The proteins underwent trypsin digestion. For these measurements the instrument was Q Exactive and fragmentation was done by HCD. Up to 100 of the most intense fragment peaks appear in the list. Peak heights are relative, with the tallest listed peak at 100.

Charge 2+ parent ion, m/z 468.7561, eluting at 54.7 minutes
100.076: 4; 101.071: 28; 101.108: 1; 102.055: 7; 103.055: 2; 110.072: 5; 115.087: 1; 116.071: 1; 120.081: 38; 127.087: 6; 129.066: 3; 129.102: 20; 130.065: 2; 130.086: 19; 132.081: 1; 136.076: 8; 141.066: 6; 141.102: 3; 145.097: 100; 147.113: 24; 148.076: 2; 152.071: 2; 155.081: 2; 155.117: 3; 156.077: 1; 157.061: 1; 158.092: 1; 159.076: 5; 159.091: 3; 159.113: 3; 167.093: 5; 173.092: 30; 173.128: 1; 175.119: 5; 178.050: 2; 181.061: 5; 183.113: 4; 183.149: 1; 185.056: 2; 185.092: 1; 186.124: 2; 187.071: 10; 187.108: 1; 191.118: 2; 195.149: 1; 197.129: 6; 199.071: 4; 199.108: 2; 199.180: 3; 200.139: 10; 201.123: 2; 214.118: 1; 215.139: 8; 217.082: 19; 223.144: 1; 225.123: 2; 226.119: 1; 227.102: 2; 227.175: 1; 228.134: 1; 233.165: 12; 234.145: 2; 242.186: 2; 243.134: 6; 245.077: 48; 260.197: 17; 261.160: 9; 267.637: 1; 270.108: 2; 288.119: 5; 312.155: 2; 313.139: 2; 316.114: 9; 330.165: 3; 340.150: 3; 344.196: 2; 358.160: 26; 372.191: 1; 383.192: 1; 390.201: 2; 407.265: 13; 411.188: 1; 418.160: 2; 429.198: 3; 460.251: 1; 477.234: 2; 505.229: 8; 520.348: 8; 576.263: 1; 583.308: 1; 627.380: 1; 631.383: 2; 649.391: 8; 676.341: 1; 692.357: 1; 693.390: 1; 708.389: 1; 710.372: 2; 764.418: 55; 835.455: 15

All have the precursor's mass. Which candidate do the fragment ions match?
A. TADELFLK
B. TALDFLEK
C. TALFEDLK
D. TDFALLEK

TADELFLK, option A. Count of matched b and y ions: 9 for A, 4 for B, 5 for C and 3 for D.

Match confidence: 99%
Fragment ions:
- 147.113: y_1
- 260.197: y_2
- 407.265: y_3
- 520.348: y_4
- 649.391: y_5
- 764.418: y_6
- 835.455: y_7
- 173.092: b_2
- 288.119: b_3
- 129.102: y_1-18
- 130.086: y_1-17
- 242.186: y_2-18
- 631.383: y_5-18
- 155.081: b_2-18
- 270.108: b_3-18
- 145.097: a_2
- 159.076: internal-AD-28
- 187.071: internal-AD
- 215.139: internal-EL-28
- 217.082: internal-DE-28
- 225.123: internal-EL-18
- 233.165: internal-LF-28
- 243.134: internal-EL
- 245.077: internal-DE
- 261.160: internal-LF
- 316.114: internal-ADE
- 340.150: internal-DEL-18
- 358.160: internal-DEL
- 372.191: internal-ELF-18
- 390.201: internal-ELF
- 429.198: internal-ADEL
- 505.229: internal-DELF
- 101.108: immonium K
- 102.055: immonium E
- 120.081: immonium F